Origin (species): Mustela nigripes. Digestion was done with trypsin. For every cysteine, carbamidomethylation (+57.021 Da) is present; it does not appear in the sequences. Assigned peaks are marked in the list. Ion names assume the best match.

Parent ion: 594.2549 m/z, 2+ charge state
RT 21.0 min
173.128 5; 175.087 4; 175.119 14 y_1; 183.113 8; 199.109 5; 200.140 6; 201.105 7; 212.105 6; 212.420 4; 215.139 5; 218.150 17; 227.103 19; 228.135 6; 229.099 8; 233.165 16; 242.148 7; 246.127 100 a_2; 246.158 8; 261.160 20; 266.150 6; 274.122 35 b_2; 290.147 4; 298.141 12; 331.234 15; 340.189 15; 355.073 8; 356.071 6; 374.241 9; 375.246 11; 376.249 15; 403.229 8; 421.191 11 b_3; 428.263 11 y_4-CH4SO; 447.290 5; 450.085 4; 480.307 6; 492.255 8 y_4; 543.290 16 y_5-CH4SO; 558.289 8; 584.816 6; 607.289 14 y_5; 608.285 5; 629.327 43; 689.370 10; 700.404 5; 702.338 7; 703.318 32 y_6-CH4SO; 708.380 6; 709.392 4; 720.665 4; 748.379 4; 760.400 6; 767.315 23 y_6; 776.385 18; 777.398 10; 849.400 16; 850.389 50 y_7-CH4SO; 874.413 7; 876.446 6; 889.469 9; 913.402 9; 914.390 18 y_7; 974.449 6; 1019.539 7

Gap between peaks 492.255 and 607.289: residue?
The spacing of 115.034 matches asparagine (N) with deamidation, whose residue mass is 115.027.

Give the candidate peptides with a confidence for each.
CLFCN(deam)AVM(ox)R
Conf.: 98%

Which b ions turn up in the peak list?
b2 and b3.